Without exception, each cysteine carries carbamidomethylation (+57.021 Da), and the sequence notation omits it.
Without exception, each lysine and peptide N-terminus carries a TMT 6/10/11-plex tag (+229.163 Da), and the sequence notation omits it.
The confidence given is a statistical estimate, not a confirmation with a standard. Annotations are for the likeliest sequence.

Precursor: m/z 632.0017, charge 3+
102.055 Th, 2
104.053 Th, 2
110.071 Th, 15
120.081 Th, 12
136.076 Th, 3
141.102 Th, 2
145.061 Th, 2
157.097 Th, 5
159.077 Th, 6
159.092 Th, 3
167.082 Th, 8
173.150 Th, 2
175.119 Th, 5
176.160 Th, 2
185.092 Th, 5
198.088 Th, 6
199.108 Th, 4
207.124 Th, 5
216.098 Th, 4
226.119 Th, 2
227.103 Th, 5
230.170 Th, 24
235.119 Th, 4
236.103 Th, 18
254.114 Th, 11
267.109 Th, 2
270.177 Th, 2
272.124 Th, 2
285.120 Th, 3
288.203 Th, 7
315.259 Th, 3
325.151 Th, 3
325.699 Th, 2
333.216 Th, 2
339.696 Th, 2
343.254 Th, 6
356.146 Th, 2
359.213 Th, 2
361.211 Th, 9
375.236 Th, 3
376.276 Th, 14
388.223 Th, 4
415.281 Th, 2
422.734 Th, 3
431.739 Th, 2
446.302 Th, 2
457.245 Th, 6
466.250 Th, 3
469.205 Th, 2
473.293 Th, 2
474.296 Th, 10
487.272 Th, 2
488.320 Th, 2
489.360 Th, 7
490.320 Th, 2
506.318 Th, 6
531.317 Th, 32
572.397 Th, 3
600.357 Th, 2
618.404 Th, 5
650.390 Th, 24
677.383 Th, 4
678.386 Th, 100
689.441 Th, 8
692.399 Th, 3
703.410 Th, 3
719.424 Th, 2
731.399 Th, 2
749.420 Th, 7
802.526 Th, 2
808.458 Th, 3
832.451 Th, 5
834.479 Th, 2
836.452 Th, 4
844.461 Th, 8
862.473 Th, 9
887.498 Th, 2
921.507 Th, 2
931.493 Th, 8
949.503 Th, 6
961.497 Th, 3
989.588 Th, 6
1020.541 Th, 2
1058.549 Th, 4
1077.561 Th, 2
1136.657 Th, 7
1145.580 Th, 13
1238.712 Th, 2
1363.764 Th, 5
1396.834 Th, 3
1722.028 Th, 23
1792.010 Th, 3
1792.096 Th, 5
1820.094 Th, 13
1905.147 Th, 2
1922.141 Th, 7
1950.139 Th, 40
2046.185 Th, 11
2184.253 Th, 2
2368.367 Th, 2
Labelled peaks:
175.119 y1+
375.236 y3+
488.320 y4+
703.410 y6+
832.451 y7+
961.497 y8+
1058.549 y9+
1145.580 y10+
343.254 b1+
506.318 b2+
692.399 b3+
749.420 b4+
836.452 b5+
315.259 a1+
808.458 a5+
102.055 imm E
136.076 imm Y
159.092 imm W
230.170 tag ion
Best hit: IYWGSPEEQSLLSR [90%]
Molecular formula: C83[13C]4H133N20[15N]O26
Precursor error: -0.1 ppm
Explained intensity: 15%
Bond coverage: 11 of 13
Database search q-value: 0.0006
Stretches of unproven order: Q9-S10, L12-S13

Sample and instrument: Sample source (organism): Homo sapiens. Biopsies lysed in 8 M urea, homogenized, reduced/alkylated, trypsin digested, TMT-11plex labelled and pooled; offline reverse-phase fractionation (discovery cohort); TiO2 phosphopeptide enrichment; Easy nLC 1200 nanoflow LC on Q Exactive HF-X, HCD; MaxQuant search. Sample details: material: esophageal biopsy; multiplexed: Barrett's esophagus, paired adjacent normal and non-Barrett's control biopsies. Proteins were cut into peptides with trypsin. Acquisition was done on Q Exactive HF-X. The peak lists were processed by MaxQuant, which moves fragments of known charge to their 1+ m/z.